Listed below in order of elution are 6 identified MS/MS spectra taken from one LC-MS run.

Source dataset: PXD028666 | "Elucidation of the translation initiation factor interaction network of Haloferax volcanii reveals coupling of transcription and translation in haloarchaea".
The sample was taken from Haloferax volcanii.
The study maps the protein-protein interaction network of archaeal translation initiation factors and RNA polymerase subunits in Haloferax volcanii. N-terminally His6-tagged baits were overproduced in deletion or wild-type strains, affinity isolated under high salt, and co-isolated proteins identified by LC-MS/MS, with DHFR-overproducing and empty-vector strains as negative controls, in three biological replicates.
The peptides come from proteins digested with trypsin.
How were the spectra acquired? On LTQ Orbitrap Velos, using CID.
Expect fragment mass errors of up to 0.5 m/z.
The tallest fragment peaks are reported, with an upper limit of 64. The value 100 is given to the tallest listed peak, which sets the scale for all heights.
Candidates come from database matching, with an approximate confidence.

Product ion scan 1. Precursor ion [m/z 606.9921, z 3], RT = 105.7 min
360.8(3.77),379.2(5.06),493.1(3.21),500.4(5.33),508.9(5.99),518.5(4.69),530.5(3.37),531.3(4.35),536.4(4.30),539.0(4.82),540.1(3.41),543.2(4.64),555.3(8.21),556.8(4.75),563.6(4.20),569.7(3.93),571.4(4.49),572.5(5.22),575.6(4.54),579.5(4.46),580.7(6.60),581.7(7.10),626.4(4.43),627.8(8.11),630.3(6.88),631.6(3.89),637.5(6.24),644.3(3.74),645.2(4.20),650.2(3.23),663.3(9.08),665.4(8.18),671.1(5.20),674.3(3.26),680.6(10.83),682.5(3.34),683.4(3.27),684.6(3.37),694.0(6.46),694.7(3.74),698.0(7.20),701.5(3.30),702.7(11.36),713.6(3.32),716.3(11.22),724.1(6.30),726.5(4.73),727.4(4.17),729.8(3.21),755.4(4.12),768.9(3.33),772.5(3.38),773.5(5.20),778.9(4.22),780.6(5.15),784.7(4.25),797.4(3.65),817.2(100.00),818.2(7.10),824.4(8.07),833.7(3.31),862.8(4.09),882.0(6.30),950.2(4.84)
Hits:
1. SVSDATVAVLDMKLDVR - 0.90
Annotation:
360.8(3.77) (unassigned),379.2(5.06) (unassigned),493.1(3.21) (unassigned),500.4(5.33) (unassigned),508.9(5.99) (unassigned),518.5(4.69) (unassigned),530.5(3.37) (unassigned),531.3(4.35) (unassigned),536.4(4.30) (unassigned),539.0(4.82) (unassigned),540.1(3.41) (unassigned),543.2(4.64) (unassigned),555.3(8.21) (unassigned),556.8(4.75) (unassigned),563.6(4.20) (unassigned),569.7(3.93) (unassigned),571.4(4.49) (unassigned),572.5(5.22) (unassigned),575.6(4.54) (unassigned),579.5(4.46) (unassigned),580.7(6.60) (unassigned),581.7(7.10) (unassigned),626.4(4.43) (unassigned),627.8(8.11) (unassigned),630.3(6.88) (unassigned),631.6(3.89) (unassigned),637.5(6.24) (unassigned),644.3(3.74) (unassigned),645.2(4.20) (unassigned),650.2(3.23) (unassigned),663.3(9.08) (unassigned),665.4(8.18) (unassigned),671.1(5.20) (unassigned),674.3(3.26) (unassigned),680.6(10.83) (y12²⁺),682.5(3.34) (unassigned),683.4(3.27) (unassigned),684.6(3.37) (unassigned),694.0(6.46) (unassigned),694.7(3.74) (unassigned),698.0(7.20) (unassigned),701.5(3.30) (unassigned),702.7(11.36) (unassigned),713.6(3.32) (unassigned),716.3(11.22) (b14²⁺ or y13²⁺),724.1(6.30) (unassigned),726.5(4.73) (unassigned),727.4(4.17) (unassigned),729.8(3.21) (unassigned),755.4(4.12) (unassigned),768.9(3.33) (unassigned),772.5(3.38) (unassigned),773.5(5.20) (unassigned),778.9(4.22) (unassigned),780.6(5.15) (unassigned),784.7(4.25) (unassigned),797.4(3.65) (unassigned),817.2(100.00) (y15²⁺),818.2(7.10) (unassigned),824.4(8.07) (unassigned),833.7(3.31) (unassigned),862.8(4.09) (unassigned),882.0(6.30) (unassigned),950.2(4.84) (unassigned)

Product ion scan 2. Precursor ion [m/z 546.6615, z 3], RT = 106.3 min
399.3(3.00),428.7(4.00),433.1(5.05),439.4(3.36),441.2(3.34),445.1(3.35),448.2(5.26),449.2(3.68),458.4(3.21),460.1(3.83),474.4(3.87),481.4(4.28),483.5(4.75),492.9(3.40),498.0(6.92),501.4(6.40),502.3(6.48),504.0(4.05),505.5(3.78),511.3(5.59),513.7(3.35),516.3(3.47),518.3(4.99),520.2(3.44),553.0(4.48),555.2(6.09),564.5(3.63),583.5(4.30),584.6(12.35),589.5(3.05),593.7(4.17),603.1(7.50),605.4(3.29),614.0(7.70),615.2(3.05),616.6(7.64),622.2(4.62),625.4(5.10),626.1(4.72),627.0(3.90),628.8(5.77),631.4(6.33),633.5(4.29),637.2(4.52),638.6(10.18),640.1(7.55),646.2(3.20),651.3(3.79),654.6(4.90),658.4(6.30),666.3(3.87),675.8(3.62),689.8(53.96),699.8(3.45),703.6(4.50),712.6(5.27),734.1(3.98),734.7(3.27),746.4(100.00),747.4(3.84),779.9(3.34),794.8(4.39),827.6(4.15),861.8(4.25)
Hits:
1. VKELLEDPKLLVLE - 0.95
Annotation:
399.3(3.00) (unassigned),428.7(4.00) (unassigned),433.1(5.05) (unassigned),439.4(3.36) (unassigned),441.2(3.34) (unassigned),445.1(3.35) (unassigned),448.2(5.26) (unassigned),449.2(3.68) (unassigned),458.4(3.21) (unassigned),460.1(3.83) (unassigned),474.4(3.87) (unassigned),481.4(4.28) (unassigned),483.5(4.75) (unassigned),492.9(3.40) (unassigned),498.0(6.92) (unassigned),501.4(6.40) (unassigned),502.3(6.48) (unassigned),504.0(4.05) (unassigned),505.5(3.78) (unassigned),511.3(5.59) (unassigned),513.7(3.35) (unassigned),516.3(3.47) (unassigned),518.3(4.99) (unassigned),520.2(3.44) (unassigned),553.0(4.48) (unassigned),555.2(6.09) (unassigned),564.5(3.63) (unassigned),583.5(4.30) (unassigned),584.6(12.35) (y10²⁺),589.5(3.05) (unassigned),593.7(4.17) (unassigned),603.1(7.50) (unassigned),605.4(3.29) (unassigned),614.0(7.70) (unassigned),615.2(3.05) (unassigned),616.6(7.64) (unassigned),622.2(4.62) (unassigned),625.4(5.10) (unassigned),626.1(4.72) (unassigned),627.0(3.90) (unassigned),628.8(5.77) (unassigned),631.4(6.33) (unassigned),633.5(4.29) (unassigned),637.2(4.52) (unassigned),638.6(10.18) (unassigned),640.1(7.55) (unassigned),646.2(3.20) (unassigned),651.3(3.79) (unassigned),654.6(4.90) (unassigned),658.4(6.30) (unassigned),666.3(3.87) (unassigned),675.8(3.62) (unassigned),689.8(53.96) (b12²⁺),699.8(3.45) (unassigned),703.6(4.50) (unassigned),712.6(5.27) (unassigned),734.1(3.98) (unassigned),734.7(3.27) (unassigned),746.4(100.00) (b13²⁺),747.4(3.84) (unassigned),779.9(3.34) (unassigned),794.8(4.39) (unassigned),827.6(4.15) (unassigned),861.8(4.25) (unassigned)

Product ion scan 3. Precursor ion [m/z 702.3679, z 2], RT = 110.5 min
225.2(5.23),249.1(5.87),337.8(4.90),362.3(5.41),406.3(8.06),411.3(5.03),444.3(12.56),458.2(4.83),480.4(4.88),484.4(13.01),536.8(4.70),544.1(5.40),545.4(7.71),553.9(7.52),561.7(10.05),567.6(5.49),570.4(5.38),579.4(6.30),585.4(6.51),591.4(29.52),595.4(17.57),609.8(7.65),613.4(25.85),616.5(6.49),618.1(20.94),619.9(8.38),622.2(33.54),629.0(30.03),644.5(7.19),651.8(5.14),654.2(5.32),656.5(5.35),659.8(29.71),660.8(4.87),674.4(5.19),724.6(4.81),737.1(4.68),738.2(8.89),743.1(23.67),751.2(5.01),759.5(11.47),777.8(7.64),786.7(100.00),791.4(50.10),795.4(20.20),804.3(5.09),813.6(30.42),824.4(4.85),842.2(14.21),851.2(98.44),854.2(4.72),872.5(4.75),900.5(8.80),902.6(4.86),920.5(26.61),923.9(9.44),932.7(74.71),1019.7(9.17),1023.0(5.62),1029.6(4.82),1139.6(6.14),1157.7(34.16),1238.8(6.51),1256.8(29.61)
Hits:
1. LASIVESLSEQVE - 0.99
Annotation:
225.2(5.23) (unassigned),249.1(5.87) (unassigned),337.8(4.90) (unassigned),362.3(5.41) (unassigned),406.3(8.06) (unassigned),411.3(5.03) (unassigned),444.3(12.56) (unassigned),458.2(4.83) (unassigned),480.4(4.88) (unassigned),484.4(13.01) (b5),536.8(4.70) (unassigned),544.1(5.40) (unassigned),545.4(7.71) (unassigned),553.9(7.52) (unassigned),561.7(10.05) (unassigned),567.6(5.49) (unassigned),570.4(5.38) (unassigned),579.4(6.30) (unassigned),585.4(6.51) (a6),591.4(29.52) (y5),595.4(17.57) (b6-H2O),609.8(7.65) (unassigned),613.4(25.85) (b6),616.5(6.49) (unassigned),618.1(20.94) (unassigned),619.9(8.38) (unassigned),622.2(33.54) (unassigned),629.0(30.03) (unassigned),644.5(7.19) (unassigned),651.8(5.14) (unassigned),654.2(5.32) (unassigned),656.5(5.35) (unassigned),659.8(29.71) (unassigned),660.8(4.87) (unassigned),674.4(5.19) (unassigned),724.6(4.81) (unassigned),737.1(4.68) (unassigned),738.2(8.89) (unassigned),743.1(23.67) (unassigned),751.2(5.01) (unassigned),759.5(11.47) (unassigned),777.8(7.64) (unassigned),786.7(100.00) (unassigned),791.4(50.10) (y7),795.4(20.20) (b8-H2O),804.3(5.09) (unassigned),813.6(30.42) (b8),824.4(4.85) (unassigned),842.2(14.21) (unassigned),851.2(98.44) (unassigned),854.2(4.72) (unassigned),872.5(4.75) (unassigned),900.5(8.80) (b9),902.6(4.86) (unassigned),920.5(26.61) (y8),923.9(9.44) (unassigned),932.7(74.71) (unassigned),1019.7(9.17) (y9),1023.0(5.62) (unassigned),1029.6(4.82) (b10),1139.6(6.14) (b11-H2O),1157.7(34.16) (b11),1238.8(6.51) (b12-H2O),1256.8(29.61) (b12)

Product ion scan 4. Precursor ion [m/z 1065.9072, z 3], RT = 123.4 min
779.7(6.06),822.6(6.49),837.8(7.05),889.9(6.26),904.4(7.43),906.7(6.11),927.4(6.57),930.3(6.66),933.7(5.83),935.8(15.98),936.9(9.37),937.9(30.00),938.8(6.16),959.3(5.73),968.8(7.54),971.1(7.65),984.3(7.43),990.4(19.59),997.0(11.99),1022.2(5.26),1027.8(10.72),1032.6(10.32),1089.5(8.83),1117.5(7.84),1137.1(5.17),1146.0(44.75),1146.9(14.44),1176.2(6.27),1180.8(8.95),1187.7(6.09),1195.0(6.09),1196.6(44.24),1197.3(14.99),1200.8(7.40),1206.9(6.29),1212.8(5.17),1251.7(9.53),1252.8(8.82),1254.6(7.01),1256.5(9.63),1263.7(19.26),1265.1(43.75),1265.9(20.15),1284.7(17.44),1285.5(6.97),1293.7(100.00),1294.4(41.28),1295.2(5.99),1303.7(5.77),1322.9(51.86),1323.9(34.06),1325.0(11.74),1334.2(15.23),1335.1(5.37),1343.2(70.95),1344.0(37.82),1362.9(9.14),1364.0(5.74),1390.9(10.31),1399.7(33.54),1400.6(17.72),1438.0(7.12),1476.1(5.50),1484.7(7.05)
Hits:
1. DIGLIVGHTGVAAGERVLDAGTGTGVLSAYLGR - 0.90
Annotation:
779.7(6.06) (y7),822.6(6.49) (unassigned),837.8(7.05) (unassigned),889.9(6.26) (unassigned),904.4(7.43) (unassigned),906.7(6.11) (b9),927.4(6.57) (unassigned),930.3(6.66) (unassigned),933.7(5.83) (unassigned),935.8(15.98) (y9),936.9(9.37) (y9 iso1),937.9(30.00) (b19²⁺),938.8(6.16) (unassigned),959.3(5.73) (unassigned),968.8(7.54) (unassigned),971.1(7.65) (unassigned),984.3(7.43) (unassigned),990.4(19.59) (unassigned),997.0(11.99) (y20²⁺),1022.2(5.26) (unassigned),1027.8(10.72) (y32³⁺),1032.6(10.32) (unassigned),1089.5(8.83) (unassigned),1117.5(7.84) (y23²⁺),1137.1(5.17) (unassigned),1146.0(44.75) (y24²⁺),1146.9(14.44) (unassigned),1176.2(6.27) (unassigned),1180.8(8.95) (unassigned),1187.7(6.09) (unassigned),1195.0(6.09) (unassigned),1196.6(44.24) (y25²⁺),1197.3(14.99) (unassigned),1200.8(7.40) (unassigned),1206.9(6.29) (unassigned),1212.8(5.17) (unassigned),1251.7(9.53) (y13),1252.8(8.82) (y13 iso1),1254.6(7.01) (unassigned),1256.5(9.63) (unassigned),1263.7(19.26) (unassigned),1265.1(43.75) (y26²⁺),1265.9(20.15) (unassigned),1284.7(17.44) (unassigned),1285.5(6.97) (unassigned),1293.7(100.00) (unassigned),1294.4(41.28) (unassigned),1295.2(5.99) (unassigned),1303.7(5.77) (unassigned),1322.9(51.86) (y14),1323.9(34.06) (y14 iso1),1325.0(11.74) (unassigned),1334.2(15.23) (unassigned),1335.1(5.37) (unassigned),1343.2(70.95) (unassigned),1344.0(37.82) (unassigned),1362.9(9.14) (a15),1364.0(5.74) (unassigned),1390.9(10.31) (b15),1399.7(33.54) (y29²⁺),1400.6(17.72) (unassigned),1438.0(7.12) (y15),1476.1(5.50) (unassigned),1484.7(7.05) (y31²⁺)

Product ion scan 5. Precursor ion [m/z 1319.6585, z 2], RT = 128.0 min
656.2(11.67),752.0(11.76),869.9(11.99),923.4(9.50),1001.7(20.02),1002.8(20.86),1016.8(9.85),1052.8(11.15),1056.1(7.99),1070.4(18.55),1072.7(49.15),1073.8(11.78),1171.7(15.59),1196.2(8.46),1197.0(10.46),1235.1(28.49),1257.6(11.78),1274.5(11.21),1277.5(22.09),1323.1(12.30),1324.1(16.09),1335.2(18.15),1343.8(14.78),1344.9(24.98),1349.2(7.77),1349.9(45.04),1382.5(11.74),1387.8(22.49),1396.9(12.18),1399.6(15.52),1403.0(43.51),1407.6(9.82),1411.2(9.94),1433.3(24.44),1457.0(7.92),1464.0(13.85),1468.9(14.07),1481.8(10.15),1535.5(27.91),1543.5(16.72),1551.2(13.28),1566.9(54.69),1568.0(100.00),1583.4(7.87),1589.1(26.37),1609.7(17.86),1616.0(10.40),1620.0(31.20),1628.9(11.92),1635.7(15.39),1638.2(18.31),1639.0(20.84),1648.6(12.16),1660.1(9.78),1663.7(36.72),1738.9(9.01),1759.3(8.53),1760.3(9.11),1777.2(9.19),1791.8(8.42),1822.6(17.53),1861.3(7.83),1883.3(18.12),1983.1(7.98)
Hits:
1. ALYDALSEFADVTAVAPATDQSAVGR - 0.90
Annotation:
656.2(11.67) (unassigned),752.0(11.76) (unassigned),869.9(11.99) (unassigned),923.4(9.50) (unassigned),1001.7(20.02) (y10),1002.8(20.86) (unassigned),1016.8(9.85) (unassigned),1052.8(11.15) (unassigned),1056.1(7.99) (unassigned),1070.4(18.55) (unassigned),1072.7(49.15) (y11),1073.8(11.78) (y11 iso1),1171.7(15.59) (y12),1196.2(8.46) (unassigned),1197.0(10.46) (unassigned),1235.1(28.49) (unassigned),1257.6(11.78) (unassigned),1274.5(11.21) (unassigned),1277.5(22.09) (unassigned),1323.1(12.30) (unassigned),1324.1(16.09) (unassigned),1335.2(18.15) (unassigned),1343.8(14.78) (y14),1344.9(24.98) (unassigned),1349.2(7.77) (unassigned),1349.9(45.04) (unassigned),1382.5(11.74) (unassigned),1387.8(22.49) (unassigned),1396.9(12.18) (b13),1399.6(15.52) (unassigned),1403.0(43.51) (unassigned),1407.6(9.82) (unassigned),1411.2(9.94) (unassigned),1433.3(24.44) (unassigned),1457.0(7.92) (unassigned),1464.0(13.85) (unassigned),1468.9(14.07) (unassigned),1481.8(10.15) (unassigned),1535.5(27.91) (unassigned),1543.5(16.72) (unassigned),1551.2(13.28) (unassigned),1566.9(54.69) (b15),1568.0(100.00) (unassigned),1583.4(7.87) (unassigned),1589.1(26.37) (unassigned),1609.7(17.86) (unassigned),1616.0(10.40) (unassigned),1620.0(31.20) (b16-H2O),1628.9(11.92) (y17),1635.7(15.39) (unassigned),1638.2(18.31) (unassigned),1639.0(20.84) (unassigned),1648.6(12.16) (unassigned),1660.1(9.78) (unassigned),1663.7(36.72) (unassigned),1738.9(9.01) (unassigned),1759.3(8.53) (unassigned),1760.3(9.11) (unassigned),1777.2(9.19) (unassigned),1791.8(8.42) (unassigned),1822.6(17.53) (unassigned),1861.3(7.83) (unassigned),1883.3(18.12) (unassigned),1983.1(7.98) (unassigned)

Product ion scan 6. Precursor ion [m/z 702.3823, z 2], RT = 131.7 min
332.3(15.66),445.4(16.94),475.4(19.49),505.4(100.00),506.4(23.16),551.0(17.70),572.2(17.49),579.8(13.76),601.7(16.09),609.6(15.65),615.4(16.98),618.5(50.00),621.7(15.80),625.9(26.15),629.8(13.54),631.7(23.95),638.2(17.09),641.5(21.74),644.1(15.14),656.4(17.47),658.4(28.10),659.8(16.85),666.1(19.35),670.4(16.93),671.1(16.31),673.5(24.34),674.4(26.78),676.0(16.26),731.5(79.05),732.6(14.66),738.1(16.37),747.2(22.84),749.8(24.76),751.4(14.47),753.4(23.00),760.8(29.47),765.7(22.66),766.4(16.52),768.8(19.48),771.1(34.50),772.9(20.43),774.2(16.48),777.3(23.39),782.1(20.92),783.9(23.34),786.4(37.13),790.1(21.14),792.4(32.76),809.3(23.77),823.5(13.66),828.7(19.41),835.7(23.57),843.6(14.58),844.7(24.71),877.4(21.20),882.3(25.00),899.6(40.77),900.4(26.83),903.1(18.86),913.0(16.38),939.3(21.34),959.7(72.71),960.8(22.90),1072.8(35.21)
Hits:
1. M(+15.99)ALLDILLSQDR - 0.99
Annotation:
332.3(15.66) (b3),445.4(16.94) (b4),475.4(19.49) (unassigned),505.4(100.00) (y4),506.4(23.16) (y4 iso1),551.0(17.70) (unassigned),572.2(17.49) (unassigned),579.8(13.76) (unassigned),601.7(16.09) (unassigned),609.6(15.65) (unassigned),615.4(16.98) (unassigned),618.5(50.00) (y5),621.7(15.80) (unassigned),625.9(26.15) (unassigned),629.8(13.54) (unassigned),631.7(23.95) (unassigned),638.2(17.09) (unassigned),641.5(21.74) (unassigned),644.1(15.14) (unassigned),656.4(17.47) (unassigned),658.4(28.10) (unassigned),659.8(16.85) (unassigned),666.1(19.35) (unassigned),670.4(16.93) (unassigned),671.1(16.31) (unassigned),673.5(24.34) (b6),674.4(26.78) (unassigned),676.0(16.26) (unassigned),731.5(79.05) (y6),732.6(14.66) (y6 iso1),738.1(16.37) (unassigned),747.2(22.84) (unassigned),749.8(24.76) (unassigned),751.4(14.47) (unassigned),753.4(23.00) (unassigned),760.8(29.47) (unassigned),765.7(22.66) (unassigned),766.4(16.52) (unassigned),768.8(19.48) (unassigned),771.1(34.50) (unassigned),772.9(20.43) (unassigned),774.2(16.48) (unassigned),777.3(23.39) (unassigned),782.1(20.92) (unassigned),783.9(23.34) (unassigned),786.4(37.13) (unassigned),790.1(21.14) (unassigned),792.4(32.76) (unassigned),809.3(23.77) (unassigned),823.5(13.66) (unassigned),828.7(19.41) (unassigned),835.7(23.57) (unassigned),843.6(14.58) (unassigned),844.7(24.71) (y7),877.4(21.20) (unassigned),882.3(25.00) (unassigned),899.6(40.77) (b8),900.4(26.83) (b8 iso1),903.1(18.86) (unassigned),913.0(16.38) (unassigned),939.3(21.34) (unassigned),959.7(72.71) (y8),960.8(22.90) (y8 iso1),1072.8(35.21) (y9)